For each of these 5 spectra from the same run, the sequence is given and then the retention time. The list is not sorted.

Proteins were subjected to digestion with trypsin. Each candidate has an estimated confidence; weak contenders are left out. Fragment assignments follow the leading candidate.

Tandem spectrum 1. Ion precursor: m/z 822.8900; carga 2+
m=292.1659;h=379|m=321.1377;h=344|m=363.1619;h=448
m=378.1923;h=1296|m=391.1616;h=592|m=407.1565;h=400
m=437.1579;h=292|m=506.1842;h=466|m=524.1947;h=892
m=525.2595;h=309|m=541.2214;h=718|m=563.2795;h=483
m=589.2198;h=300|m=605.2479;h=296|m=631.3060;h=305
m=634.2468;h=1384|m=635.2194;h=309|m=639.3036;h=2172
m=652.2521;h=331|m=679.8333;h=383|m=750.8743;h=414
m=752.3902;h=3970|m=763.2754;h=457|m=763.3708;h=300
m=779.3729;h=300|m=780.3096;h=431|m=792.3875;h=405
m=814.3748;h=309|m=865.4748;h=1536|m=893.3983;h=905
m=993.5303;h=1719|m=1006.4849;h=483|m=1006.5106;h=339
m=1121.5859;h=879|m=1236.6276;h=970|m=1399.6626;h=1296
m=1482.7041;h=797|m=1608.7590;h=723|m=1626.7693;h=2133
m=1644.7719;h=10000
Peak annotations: y(4) (378.1923), y(5) +F (525.2595), y(6) +N (639.3036), y(7) +L (752.3902), y(8) +I (865.4748), y(9) +Q (993.5303), y(10) +Q (1121.5859), y(11) +D (1236.6276), y(12) +Y (1399.6626), y(13)^2 +T (750.8743), y(14)^2 +G (779.3729), b(5) (524.1947), b(6) +Q (652.2521), b(7) +Q (780.3096), b(8) +I (893.3983), b(9) +L (1006.4849), y(13)-H2O (1482.7041), b(4)-H2O (391.1616), b(5)-H2O (506.1842), b(6)-H2O (634.2468), b(6)-NH3 (635.2194), b(7)-NH3 (763.2754), p-NH3^2 (814.3748), p (1644.7719)
Peptide matches:
* SGTYDQQILNFSSGK (firm, 99%)
RT (min): 45.3

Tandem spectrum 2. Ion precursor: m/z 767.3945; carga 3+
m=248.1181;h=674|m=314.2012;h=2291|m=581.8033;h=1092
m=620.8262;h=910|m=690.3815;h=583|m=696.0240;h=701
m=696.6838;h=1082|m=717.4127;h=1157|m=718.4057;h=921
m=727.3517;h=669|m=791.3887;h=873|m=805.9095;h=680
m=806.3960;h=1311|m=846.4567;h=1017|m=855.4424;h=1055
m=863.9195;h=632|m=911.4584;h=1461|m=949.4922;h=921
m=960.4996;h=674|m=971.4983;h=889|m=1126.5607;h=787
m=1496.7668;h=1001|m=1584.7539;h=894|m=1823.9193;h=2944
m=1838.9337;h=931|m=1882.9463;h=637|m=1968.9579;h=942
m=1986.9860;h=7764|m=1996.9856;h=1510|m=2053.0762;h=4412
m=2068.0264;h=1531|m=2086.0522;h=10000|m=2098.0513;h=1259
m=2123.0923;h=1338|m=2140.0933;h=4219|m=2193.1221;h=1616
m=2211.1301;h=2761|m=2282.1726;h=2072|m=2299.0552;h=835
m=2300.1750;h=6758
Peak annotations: y(7) (717.4127), y(8) +E (846.4567), y(9) +N (960.4996), y(14) (1496.7668), y(15)^2 +N (805.9095), y(16)^2 +V (855.4424), y(17) +N (1823.9193), y(18) +Y (1986.9860), y(19) +V (2086.0522), y(19)^3 (696.0240), b(6) (690.3815), b(10) (1126.5607), b(18) (2053.0762), b(19) +S (2140.0933), b(20) +A (2211.1301), y(18)-H2O (1968.9579), y(19)-H2O (2068.0264), b(20)-H2O (2193.1221), p (2300.1750)
Peptide matches:
* TIVYNVNHQGLTNEDKIISAA (firm, 99%)
RT (min): 47.0

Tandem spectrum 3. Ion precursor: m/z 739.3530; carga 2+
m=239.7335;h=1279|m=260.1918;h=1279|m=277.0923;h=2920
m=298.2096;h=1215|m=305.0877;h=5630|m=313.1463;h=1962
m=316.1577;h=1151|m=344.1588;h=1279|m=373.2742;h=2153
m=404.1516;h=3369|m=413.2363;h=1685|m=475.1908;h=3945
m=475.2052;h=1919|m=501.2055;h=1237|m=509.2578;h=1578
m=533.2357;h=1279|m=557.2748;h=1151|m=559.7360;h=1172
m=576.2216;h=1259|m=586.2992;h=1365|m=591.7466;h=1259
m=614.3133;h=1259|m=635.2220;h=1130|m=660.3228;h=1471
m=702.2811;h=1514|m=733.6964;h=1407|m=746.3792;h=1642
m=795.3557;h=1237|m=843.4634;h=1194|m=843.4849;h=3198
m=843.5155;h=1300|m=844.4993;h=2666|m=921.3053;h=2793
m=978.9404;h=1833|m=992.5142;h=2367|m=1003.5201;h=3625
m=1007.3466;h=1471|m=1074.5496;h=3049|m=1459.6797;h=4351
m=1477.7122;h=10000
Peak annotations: y(2) +IK (260.1918), y(3) +L (373.2742), y(8) (843.4849), y(9) +C(cam) (1003.5201), y(10) +A (1074.5496), b(2) +(cam)-SC(cam) (305.0877), b(3) +V (404.1516), b(4) +A (475.1908), b(5) +C(cam) (635.2220), b(8) +GND (921.3053), y(8)-H2O^2 (413.2363), a(2) (277.0923), int. IAL (298.2096)
Peptide matches:
* (cam)-SC(cam)VAC(cam)GNDIALIK (good, 90%)
RT (min): 37.9

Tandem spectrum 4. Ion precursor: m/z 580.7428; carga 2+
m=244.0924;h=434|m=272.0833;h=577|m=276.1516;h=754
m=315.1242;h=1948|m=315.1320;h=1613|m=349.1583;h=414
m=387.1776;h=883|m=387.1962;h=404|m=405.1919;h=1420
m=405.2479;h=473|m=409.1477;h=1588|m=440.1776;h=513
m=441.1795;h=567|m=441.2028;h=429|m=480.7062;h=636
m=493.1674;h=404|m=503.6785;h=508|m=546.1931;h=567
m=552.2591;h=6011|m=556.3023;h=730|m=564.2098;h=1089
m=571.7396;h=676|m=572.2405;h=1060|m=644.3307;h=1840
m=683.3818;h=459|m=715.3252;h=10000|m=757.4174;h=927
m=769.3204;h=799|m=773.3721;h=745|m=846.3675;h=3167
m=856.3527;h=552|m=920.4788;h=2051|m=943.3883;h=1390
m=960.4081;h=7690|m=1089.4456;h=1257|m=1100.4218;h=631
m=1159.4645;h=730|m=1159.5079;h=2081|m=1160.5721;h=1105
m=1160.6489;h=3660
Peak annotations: y(2) +EK (276.1516), y(3) +E (405.1919), y(4) +F (552.2591), y(5) +Y (715.3252), y(6) +M (846.3675), y(7) +N (960.4081), y(7)^2 (480.7062), y(8) +E (1089.4456), b(3) +AEN (315.1320), y(3)-H2O (387.1776), y(5)-H2O^2 (349.1583), y(7)-NH3 (943.3883), p-H2O^2 (571.7396), p-NH3^2 (572.2405), int. EN (244.0924), int. NMY (409.1477), int. YFE (440.1776)
Peptide matches:
* AENMYFEEK (firm, 99%)
RT (min): 19.3

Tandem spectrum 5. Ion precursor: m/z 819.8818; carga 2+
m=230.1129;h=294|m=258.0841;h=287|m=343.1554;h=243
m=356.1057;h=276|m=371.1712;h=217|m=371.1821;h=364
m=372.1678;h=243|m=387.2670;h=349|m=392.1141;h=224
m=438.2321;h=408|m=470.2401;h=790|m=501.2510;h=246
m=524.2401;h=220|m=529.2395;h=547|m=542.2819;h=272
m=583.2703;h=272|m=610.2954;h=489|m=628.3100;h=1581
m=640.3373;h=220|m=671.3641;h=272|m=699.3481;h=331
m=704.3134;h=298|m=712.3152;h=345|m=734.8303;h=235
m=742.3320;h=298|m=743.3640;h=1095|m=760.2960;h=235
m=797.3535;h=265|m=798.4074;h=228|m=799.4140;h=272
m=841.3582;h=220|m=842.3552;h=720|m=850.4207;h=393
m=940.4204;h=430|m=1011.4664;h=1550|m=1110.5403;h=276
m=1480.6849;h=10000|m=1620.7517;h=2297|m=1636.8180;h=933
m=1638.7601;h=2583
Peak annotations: y(5) (583.2703), y(6) +Q(deam) (712.3152), y(7) +E (841.3582), y(8) +V (940.4204), y(9) +A (1011.4664), y(10) +V (1110.5403), y(13) +PC(cam)L (1480.6849), b(5) (529.2395), b(6) +V (628.3100), b(7) +A (699.3481), b(8) +V (798.4074), b(6)-H2O (610.2954), a(5) (501.2510), p (1638.7601), int. PC(cam)L (371.1712), int. PC(cam)LV (470.2401)
Peptide matches:
* GTPC(cam)LVAVEQ(deam)DYTGK (firm, 98%)
RT (min): 47.0